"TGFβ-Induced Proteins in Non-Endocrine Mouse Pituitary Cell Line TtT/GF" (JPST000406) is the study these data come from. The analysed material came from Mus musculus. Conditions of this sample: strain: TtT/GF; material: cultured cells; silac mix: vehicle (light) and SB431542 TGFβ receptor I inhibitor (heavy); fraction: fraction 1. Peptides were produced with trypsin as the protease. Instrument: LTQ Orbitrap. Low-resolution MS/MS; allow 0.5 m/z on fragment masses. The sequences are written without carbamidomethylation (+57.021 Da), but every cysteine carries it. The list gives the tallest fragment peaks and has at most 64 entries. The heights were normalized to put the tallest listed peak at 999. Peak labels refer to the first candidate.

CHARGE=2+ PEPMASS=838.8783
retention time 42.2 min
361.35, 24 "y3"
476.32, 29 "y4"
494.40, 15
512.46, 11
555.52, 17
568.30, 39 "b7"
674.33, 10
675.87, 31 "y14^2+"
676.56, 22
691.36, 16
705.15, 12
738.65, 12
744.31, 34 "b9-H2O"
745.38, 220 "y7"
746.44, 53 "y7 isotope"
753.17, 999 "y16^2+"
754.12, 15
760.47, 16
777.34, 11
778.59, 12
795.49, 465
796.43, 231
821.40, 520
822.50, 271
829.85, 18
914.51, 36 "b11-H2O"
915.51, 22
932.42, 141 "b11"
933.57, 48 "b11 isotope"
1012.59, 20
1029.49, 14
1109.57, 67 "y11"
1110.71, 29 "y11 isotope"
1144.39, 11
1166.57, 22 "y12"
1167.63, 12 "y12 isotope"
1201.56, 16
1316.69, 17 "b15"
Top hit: GDPGPSGPPGIPGDDGER [secure, 99%]
Modifications: none
Elemental formula: C69H105N21O28
Calculated monoisotopic mass: 1675.7438 Da
Precursor mass error: -1.0 ppm
Share of listed intensity explained: 51%
Bond coverage: 7 of 17
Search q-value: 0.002
Source protein: Collagen alpha-1(V) chain (Col5a1, O88207)
Protein's organism: Mus musculus
Precursor neutral mass: 1675.742 Da
Order taken from the database: G1-D2, P3-G4, P5-S6, P8-I11, P12-D14, G16-R18